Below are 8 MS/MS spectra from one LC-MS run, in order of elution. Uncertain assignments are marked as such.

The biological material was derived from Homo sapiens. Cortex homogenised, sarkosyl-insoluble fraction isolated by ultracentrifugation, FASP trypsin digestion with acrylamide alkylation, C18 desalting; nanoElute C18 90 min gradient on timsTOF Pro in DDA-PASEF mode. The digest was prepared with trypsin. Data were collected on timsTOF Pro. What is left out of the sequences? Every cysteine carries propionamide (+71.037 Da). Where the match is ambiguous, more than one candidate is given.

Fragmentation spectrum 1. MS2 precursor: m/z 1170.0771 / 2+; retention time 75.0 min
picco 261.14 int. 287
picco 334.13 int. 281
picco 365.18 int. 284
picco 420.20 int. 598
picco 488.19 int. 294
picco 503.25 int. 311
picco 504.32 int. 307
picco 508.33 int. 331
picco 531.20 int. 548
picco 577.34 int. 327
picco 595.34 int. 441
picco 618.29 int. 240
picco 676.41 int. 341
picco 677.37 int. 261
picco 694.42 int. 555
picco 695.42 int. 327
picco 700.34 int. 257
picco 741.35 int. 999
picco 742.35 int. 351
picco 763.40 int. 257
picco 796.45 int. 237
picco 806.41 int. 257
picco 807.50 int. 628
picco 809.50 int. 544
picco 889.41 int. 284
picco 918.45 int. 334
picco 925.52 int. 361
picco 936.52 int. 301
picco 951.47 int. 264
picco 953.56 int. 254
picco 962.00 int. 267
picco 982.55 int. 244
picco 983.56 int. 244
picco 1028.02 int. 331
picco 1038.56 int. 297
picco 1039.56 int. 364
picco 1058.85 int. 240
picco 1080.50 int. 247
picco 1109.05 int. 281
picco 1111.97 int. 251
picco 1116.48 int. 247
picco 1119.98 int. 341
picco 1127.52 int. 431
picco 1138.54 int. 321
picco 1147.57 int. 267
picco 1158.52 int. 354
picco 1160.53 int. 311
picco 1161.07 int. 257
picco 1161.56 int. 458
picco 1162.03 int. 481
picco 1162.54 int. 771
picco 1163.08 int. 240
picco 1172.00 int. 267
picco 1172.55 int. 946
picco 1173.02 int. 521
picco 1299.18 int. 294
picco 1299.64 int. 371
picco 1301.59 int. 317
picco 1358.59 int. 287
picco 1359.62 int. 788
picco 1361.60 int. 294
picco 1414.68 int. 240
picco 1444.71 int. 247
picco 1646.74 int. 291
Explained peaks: 807.50 (b8) | 420.20 (y3) | 694.42 (b7) | 1161.56 (precursor-NH3++) | 595.34 (b6) | 1039.56 (b10 isotope) | 676.41 (b7-H2O) | 918.45 (y9) | 577.34 (b6-H2O) | 1301.59 (y13) | 1038.56 (b10) | 1358.59 (y14) | 365.18 (b4-H2O) | 1161.07 (precursor-H2O++)
Peptide: SPPTVLVICGPGNN[Deamidated]GGDGLVCAR 75%; else SPPTVLVICGPGN[Deamidated]NGGDGLVCAR 5%
Neutral mass: 2338.140 Da

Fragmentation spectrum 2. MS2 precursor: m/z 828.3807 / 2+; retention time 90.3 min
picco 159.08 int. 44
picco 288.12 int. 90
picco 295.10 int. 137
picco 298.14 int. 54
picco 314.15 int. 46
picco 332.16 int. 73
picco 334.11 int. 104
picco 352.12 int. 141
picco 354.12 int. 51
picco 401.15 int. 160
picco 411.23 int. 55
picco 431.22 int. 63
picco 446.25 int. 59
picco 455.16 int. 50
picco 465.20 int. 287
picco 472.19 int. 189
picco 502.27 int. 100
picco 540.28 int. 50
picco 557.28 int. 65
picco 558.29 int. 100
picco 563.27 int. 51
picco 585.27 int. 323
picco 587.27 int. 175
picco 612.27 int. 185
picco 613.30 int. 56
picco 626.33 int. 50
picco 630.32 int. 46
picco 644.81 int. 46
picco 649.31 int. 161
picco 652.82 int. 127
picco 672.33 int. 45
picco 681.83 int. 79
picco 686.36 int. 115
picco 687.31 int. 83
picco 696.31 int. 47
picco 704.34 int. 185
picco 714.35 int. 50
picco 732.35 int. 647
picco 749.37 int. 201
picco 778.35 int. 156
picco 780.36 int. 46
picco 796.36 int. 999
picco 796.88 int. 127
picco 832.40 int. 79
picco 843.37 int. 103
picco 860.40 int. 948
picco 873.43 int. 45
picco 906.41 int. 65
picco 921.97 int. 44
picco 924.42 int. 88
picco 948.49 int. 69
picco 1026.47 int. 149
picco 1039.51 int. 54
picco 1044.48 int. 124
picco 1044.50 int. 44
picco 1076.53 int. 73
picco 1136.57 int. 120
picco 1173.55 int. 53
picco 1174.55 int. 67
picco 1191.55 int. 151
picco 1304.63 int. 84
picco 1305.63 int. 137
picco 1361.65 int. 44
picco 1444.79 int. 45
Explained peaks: 796.36 (y7) | 860.40 (b7) | 732.35 (b6) | 585.27 (b5) | 465.20 (y4) | 472.19 (b4) | 612.27 (y5) | 704.34 (a6) | 401.15 (b3) | 778.35 (y7-H2O) | 1191.55 (b10) | 1026.47 (b9-H2O) | 352.12 (y3) | 295.10 (y2) | 1044.48 (b9) | 334.11 (y3-H2O) | 843.37 (b7-NH3) | 502.27 (PSFLG internal) | 924.42 (y8) | 1304.63 (b11) | 832.40 (a7) | 332.16 (PSF internal) | 1174.55 (b10-H2O isotope) | 557.28 (a5) | 906.41 (y8-H2O) | 298.14 (PEA internal) | 1173.55 (b10-H2O) | 1361.65 (b12)
Peptide: CPEALFQPSFLGM[Oxidation]E 99%
Theoretical neutral mass: 1654.7371 Da
Precursor error: +5.9 ppm
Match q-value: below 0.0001
Neutral mass: 1654.747 Da

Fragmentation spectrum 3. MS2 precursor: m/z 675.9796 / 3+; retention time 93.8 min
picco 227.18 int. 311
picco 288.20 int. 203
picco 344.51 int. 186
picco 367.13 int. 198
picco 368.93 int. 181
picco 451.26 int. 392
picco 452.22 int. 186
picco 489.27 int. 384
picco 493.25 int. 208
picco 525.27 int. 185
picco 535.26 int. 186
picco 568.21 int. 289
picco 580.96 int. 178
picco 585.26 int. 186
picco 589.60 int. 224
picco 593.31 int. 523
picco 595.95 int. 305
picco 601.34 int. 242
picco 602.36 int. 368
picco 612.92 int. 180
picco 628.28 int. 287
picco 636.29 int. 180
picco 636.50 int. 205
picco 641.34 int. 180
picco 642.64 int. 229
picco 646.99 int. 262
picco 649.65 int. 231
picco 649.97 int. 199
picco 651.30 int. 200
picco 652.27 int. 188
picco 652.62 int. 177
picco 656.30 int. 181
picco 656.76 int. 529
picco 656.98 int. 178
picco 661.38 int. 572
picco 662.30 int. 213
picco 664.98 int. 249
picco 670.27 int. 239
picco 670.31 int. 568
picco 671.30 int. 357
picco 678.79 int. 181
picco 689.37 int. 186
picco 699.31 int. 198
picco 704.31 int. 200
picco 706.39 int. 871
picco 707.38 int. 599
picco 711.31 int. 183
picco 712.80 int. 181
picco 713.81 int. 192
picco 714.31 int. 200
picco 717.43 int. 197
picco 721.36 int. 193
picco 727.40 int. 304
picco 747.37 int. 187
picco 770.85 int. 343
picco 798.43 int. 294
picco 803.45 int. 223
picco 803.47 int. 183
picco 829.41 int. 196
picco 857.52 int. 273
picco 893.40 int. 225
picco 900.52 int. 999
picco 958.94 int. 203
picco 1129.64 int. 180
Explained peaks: nothing assigned
Peptide: unidentified
Neutral mass: 2024.917 Da

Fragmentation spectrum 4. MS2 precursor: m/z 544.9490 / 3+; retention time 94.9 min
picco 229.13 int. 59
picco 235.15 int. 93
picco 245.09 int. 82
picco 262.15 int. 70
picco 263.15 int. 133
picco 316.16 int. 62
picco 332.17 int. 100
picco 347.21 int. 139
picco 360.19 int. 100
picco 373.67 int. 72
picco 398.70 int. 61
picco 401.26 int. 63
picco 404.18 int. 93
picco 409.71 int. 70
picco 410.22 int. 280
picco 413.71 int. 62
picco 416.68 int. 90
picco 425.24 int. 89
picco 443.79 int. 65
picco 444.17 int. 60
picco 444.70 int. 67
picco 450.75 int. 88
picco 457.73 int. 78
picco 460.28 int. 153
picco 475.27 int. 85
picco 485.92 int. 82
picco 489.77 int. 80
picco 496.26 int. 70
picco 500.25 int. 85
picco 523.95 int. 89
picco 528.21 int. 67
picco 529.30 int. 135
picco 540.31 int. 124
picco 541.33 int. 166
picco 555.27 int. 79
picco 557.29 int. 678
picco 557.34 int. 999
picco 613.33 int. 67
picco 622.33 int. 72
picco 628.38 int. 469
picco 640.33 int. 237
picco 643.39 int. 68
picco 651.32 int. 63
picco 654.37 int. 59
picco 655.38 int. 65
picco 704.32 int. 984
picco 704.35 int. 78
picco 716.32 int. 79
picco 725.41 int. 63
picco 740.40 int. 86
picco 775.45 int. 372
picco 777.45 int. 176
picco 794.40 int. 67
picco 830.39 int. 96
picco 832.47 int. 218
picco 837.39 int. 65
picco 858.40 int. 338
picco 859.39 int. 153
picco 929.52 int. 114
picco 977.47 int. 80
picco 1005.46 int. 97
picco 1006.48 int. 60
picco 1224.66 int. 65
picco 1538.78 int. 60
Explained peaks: 557.34 (y5) | 704.32 (b5) | 628.38 (y6) | 775.45 (y7) | 858.40 (b7) | 832.47 (y8) | 460.28 (y4) | 347.21 (y3) | 540.31 (y5-NH3) | 929.52 (y9) | 1005.46 (b8) | 977.47 (a8) | 555.27 (b4-H2O) | 229.13 (y2-NH3)
Peptide: [Formyl]-LHFFMPGFAPLTAR 75%
Neutral mass: 1631.825 Da

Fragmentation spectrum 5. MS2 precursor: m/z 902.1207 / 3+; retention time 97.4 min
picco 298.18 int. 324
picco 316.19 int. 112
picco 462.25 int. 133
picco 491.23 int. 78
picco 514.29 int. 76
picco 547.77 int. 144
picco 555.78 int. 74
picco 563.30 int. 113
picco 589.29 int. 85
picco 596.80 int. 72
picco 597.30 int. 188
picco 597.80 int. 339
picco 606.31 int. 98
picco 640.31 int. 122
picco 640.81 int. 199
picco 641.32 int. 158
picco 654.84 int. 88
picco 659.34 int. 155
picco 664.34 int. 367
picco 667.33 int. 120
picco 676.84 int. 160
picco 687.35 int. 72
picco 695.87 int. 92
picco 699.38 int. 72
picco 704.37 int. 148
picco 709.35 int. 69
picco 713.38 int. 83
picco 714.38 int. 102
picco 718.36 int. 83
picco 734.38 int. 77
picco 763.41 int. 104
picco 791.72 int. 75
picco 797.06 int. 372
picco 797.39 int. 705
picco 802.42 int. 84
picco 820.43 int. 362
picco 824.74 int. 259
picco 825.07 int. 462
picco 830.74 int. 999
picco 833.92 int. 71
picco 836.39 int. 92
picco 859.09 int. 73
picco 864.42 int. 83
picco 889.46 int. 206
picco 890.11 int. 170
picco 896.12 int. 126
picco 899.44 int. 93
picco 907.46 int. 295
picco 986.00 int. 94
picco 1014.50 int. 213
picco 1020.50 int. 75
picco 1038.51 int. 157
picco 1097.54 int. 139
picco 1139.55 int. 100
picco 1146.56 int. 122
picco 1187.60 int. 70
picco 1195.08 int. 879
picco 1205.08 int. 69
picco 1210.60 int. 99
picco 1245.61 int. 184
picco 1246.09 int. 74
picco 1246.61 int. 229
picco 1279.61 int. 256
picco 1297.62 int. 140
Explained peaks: 830.74 (y23+++) | 1195.08 (y22++) | 797.39 (y22+++ isotope) | 797.06 (y22+++) | 664.34 (y5) | 820.43 (y7) | 298.18 (b3-H2O) | 907.46 (y8) | 1279.61 (y12-H2O) | 1014.50 (y19++) | 889.46 (y8-H2O) | 640.81 (y12-NH3++) | 1245.61 (y23++) | 1038.51 (y9) | 659.34 (b6-H2O) | 704.37 (b13++) | 1297.62 (y12) | 462.25 (y3) | 896.12 (precursor-H2O+++) | 1146.56 (y21++) | 640.31 (y12-H2O++) | 563.30 (y4) | 316.19 (b3) | 763.41 (y6) | 1139.55 (y10) | 1210.60 (y11) | 986.00 (y18++) | 899.44 (b17++) | 654.84 (b12++) | 589.29 (b11-H2O++) | 802.42 (y7-H2O) | 734.38 (b7) | 514.29 (b5) | 1020.50 (y9-H2O) | 596.80 (y11-H2O++) | 833.92 (b16++)
Peptide: LTTPTYGD[Dehydrated]LNHLVSATMSGVTTCLR 75%; else LTTPTYGDLNHLVS[Dehydrated]ATMSGVTTCLR 5%
Neutral mass: 2703.340 Da

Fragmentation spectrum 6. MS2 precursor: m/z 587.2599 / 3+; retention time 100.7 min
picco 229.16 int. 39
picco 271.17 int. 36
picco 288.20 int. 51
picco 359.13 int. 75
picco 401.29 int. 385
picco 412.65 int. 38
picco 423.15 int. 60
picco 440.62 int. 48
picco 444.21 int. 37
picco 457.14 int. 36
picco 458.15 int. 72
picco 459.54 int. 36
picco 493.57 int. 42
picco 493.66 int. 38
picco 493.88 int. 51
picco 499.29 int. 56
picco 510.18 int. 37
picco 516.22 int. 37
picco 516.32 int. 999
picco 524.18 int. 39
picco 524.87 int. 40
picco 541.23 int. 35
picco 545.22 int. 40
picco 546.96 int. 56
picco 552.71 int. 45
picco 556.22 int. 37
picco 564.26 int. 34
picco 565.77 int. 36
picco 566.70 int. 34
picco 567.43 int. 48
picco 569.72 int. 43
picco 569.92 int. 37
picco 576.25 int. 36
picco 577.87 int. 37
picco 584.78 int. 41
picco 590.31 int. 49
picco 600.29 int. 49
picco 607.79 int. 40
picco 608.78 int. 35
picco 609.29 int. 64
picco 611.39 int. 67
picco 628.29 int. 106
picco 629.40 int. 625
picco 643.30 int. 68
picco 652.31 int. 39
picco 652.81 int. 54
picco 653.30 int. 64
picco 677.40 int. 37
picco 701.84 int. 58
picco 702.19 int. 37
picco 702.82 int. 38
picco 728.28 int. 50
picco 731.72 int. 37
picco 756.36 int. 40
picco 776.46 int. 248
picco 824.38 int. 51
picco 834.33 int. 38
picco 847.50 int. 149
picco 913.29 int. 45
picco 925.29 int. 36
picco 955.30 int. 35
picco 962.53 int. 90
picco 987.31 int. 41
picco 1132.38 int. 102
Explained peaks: 516.32 (y4) | 629.40 (y5) | 401.29 (y3) | 776.46 (y6) | 847.50 (y7) | 359.13 (b3) | 643.30 (y11-NH3++) | 611.39 (y5-H2O) | 499.29 (y4-NH3) | 288.20 (y2) | 913.29 (b8) | 545.22 (b5) | 271.17 (y2-NH3)
Peptide: NDEVSSLDAFLDLIR, carrying an iron(III) ion in place of three protons (+52.911 Da) at an undetermined site 90%
Species: Homo sapiens
Neutral mass: 1758.758 Da

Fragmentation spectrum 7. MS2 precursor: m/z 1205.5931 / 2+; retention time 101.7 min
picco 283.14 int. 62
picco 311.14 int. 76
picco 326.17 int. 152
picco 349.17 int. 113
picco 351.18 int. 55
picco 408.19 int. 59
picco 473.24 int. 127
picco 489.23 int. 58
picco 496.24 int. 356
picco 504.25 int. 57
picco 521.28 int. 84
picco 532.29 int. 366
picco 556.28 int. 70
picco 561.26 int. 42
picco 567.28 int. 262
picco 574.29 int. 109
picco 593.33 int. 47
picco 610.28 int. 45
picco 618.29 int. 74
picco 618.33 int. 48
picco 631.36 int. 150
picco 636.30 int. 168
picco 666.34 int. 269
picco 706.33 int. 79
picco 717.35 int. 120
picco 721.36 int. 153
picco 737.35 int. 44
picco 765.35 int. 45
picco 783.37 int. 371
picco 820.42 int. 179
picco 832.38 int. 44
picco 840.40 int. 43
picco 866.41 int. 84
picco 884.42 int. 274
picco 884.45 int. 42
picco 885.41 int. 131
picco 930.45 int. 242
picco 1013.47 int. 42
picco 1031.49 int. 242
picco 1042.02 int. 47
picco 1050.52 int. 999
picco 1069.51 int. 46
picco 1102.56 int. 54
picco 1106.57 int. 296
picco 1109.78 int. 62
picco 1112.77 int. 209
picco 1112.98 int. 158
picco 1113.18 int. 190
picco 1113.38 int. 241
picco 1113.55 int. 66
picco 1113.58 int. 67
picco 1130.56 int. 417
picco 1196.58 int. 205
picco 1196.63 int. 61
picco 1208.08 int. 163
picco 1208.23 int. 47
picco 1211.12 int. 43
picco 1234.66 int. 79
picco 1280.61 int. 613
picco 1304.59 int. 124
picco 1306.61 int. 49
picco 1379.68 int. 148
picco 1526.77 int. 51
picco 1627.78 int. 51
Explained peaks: 1050.52 (y18++) | 1280.61 (y11) | 1130.56 (b9) | 783.37 (b6) | 496.24 (y4) | 1106.57 (y10) | 884.42 (b7) | 666.34 (y6) | 567.28 (y5) | 1031.49 (b8) | 1196.58 (precursor-H2O++) | 636.30 (b5) | 721.36 (PLDFTF internal) | 326.17 (PLD internal) | 1379.68 (y12) | 473.24 (PLDF internal) | 1304.59 (b10) | 349.17 (y3) | 574.29 (PLDFT internal) | 866.41 (b7-H2O) | 521.28 (b4) | 311.14 (b2) | 618.29 (b5-H2O) | 283.14 (a2) | 408.19 (b3) | 489.23 (YPLD internal) | 1102.56 (a9) | 1627.78 (y14) | 1526.77 (y13) | 1042.02 (y18-NH3++) | 765.35 (b6-H2O) | 1013.47 (b8-H2O)
Peptide: FYPLDFTFVCPTEIVAFSDK 99%
Theoretical neutral mass: 2409.1603 Da
Precursor error: +4.7 ppm
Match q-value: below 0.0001
Species: Homo sapiens
Neutral mass: 2409.172 Da

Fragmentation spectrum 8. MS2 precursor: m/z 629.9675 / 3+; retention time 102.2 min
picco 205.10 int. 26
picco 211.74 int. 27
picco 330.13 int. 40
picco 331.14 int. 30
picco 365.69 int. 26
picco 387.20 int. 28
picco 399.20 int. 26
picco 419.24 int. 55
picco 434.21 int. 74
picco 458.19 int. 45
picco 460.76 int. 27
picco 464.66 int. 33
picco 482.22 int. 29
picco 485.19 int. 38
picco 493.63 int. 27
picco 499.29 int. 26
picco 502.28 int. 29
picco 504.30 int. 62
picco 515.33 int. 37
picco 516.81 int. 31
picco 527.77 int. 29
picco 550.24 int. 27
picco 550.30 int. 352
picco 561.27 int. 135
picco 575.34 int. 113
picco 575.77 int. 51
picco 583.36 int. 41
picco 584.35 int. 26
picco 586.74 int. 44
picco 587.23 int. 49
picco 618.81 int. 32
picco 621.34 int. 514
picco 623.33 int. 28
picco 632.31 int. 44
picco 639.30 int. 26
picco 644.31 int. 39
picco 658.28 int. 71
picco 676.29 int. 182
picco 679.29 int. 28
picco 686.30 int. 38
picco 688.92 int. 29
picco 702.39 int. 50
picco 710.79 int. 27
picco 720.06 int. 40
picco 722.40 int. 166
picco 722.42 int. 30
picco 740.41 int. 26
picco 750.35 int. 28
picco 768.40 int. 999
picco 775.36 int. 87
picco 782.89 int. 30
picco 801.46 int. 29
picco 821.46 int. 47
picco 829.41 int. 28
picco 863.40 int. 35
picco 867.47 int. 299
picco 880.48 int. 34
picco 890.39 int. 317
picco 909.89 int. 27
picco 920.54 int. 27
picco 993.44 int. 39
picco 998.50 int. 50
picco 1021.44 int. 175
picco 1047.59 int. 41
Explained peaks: 768.40 (y6) | 621.34 (y5) | 550.30 (y4) | 890.39 (b8) | 867.47 (y7) | 676.29 (b6) | 1021.44 (b9) | 561.27 (b5) | 775.36 (b7) | 658.28 (b6-H2O) | 998.50 (y8) | 458.19 (QDVD internal) | 330.13 (DVD internal) | 993.44 (a9) | 205.10 (b2)
Peptide: FGVEQDVDMVFAS[Formyl]FIR 85%
Theoretical neutral mass: 1886.8873 Da
Precursor error: -3.5 ppm
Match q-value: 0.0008
Species: Homo sapiens
Neutral mass: 1886.881 Da